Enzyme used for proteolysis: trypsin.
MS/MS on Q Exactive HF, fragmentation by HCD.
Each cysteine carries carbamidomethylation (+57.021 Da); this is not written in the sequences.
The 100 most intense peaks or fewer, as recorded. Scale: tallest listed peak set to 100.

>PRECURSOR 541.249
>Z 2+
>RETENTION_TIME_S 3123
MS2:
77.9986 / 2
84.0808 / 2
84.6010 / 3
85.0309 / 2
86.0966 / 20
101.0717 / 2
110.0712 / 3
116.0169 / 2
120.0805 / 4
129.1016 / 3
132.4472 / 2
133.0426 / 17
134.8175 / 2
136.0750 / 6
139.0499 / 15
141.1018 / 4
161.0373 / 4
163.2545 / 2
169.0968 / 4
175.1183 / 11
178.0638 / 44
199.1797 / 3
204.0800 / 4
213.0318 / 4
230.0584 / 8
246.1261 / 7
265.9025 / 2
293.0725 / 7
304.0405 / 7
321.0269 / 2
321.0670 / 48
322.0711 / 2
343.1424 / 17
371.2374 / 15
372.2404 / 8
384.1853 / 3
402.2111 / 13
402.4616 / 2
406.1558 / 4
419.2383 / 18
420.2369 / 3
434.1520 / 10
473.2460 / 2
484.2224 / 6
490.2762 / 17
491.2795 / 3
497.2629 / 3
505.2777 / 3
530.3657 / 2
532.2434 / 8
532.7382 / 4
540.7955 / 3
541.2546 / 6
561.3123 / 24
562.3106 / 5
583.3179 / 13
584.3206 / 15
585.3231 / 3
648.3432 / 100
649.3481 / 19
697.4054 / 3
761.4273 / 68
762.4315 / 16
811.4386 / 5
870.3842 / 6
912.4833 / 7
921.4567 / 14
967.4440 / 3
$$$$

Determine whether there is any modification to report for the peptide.
No modifications to list.

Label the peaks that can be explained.
648.3432 (y6), 761.4273 (y7), 321.0670 (b2), 561.3123 (y5), 86.0966 (imm L/I), 649.3481 (y6 iso1), 419.2383 (y3), 490.2762 (y4), 133.0426 (a1), 762.4315 (y7 iso1), 921.4567 (y8), 402.2111 (y3-NH3), 175.1183 (y1), 434.1520 (b3), 532.2434 (p-H2O^2), 293.0725 (a2), 562.3106 (y5 iso1), 141.1018 (int AP-CO), 169.0968 (int AP), 406.1558 (a3), 120.0805 (imm F), 532.7382 (p-NH3^2), 491.2795 (y4 iso1), 473.2460 (y4-NH3), 322.0711 (b2 iso1)

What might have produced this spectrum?
CCISAAPFR
Probability correct: 99%

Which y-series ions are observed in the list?
y1, y3, y4, y5, y6, y7 and y8.

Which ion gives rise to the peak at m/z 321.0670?
The ion observed at m/z 321.0670 is b2. It represents the first 2 residues (CC), charge 1+.

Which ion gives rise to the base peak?
The peak at m/z 648.3432 comes from y6, that is, the last 6 residues (SAAPFR), charge 1+.